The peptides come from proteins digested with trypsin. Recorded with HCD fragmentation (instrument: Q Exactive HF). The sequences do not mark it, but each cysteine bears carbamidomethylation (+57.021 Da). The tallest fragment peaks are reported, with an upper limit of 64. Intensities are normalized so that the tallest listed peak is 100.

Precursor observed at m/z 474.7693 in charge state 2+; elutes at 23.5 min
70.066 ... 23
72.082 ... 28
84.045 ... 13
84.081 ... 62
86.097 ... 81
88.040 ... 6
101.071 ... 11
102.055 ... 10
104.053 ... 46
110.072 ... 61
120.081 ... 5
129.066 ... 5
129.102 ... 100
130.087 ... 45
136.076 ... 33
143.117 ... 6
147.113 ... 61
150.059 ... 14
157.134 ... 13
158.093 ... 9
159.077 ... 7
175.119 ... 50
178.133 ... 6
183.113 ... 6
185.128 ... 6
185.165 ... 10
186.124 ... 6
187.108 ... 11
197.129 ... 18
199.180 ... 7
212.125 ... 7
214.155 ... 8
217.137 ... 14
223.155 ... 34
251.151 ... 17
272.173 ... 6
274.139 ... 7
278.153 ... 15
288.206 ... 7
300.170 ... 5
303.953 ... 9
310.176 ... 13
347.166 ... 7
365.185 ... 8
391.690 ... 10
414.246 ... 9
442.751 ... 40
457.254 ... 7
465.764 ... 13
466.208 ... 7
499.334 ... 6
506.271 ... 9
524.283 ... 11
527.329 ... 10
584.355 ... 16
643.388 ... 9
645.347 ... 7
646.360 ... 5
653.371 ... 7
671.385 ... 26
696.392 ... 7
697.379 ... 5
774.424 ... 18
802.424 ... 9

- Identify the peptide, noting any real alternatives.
  RGSLLGSMK (high)

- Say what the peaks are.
  - 147.113: y1
- 278.153: y2
- 365.185: y3
- 414.246: b4
- 527.329: b5
- 584.355: b6
- 671.385: b7
- 802.424: b8
- 129.102: y1-H2O
- 130.087: y1-NH3
- 774.424: y8-H2O
- 653.371: b7-H2O
- 499.334: a5
- 643.388: a7
- 465.764: precursor-H2O^2+
- 84.081: imm K-NH3
- 86.097: imm L/I
- 104.053: imm M

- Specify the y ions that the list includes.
  y1, y2 and y3.